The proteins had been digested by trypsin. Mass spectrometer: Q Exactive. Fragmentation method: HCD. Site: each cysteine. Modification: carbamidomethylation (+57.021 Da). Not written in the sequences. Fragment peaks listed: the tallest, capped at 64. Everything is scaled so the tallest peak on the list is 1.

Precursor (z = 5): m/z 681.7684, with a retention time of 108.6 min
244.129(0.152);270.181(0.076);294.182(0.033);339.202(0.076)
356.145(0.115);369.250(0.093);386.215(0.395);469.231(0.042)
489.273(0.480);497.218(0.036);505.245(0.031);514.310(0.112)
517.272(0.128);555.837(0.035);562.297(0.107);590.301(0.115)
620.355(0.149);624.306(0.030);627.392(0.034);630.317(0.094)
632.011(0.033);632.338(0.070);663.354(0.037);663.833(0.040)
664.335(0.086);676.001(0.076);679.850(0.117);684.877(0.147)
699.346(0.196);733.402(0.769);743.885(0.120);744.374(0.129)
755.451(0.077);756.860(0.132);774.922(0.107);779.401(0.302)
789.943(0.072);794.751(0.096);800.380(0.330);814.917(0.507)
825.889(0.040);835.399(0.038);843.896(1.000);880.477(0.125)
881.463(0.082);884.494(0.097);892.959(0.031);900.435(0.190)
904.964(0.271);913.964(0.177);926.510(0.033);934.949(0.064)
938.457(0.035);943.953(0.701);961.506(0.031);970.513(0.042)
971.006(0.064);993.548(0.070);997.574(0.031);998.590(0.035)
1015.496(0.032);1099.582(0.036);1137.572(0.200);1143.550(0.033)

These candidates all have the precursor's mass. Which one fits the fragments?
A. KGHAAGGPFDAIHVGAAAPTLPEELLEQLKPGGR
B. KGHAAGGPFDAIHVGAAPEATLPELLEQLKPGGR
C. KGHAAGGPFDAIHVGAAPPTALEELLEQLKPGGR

Best fit: A

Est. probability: 0.99
Peak identities:
m/z 356.145: int PEE
m/z 386.215: y4+
m/z 469.231: int LPEE
m/z 489.273: y13+++
m/z 505.245: b11++
m/z 514.310: y5+
m/z 555.837: y10++
m/z 620.355: y11++
m/z 627.392: y6+
m/z 630.317: b13++
m/z 679.850: b14++
m/z 684.877: y12++
m/z 733.402: y13++
m/z 743.885: b16++
m/z 755.451: y7+
m/z 779.401: b17++
m/z 789.943: y14++
m/z 814.917: b18++
m/z 880.477: y16-NH3++
m/z 884.494: y8+
m/z 904.964: b20-H2O++
m/z 913.964: b20++
m/z 961.506: b21-H2O++
m/z 970.513: b21++
m/z 971.006: b21++ isotope
m/z 997.574: y9+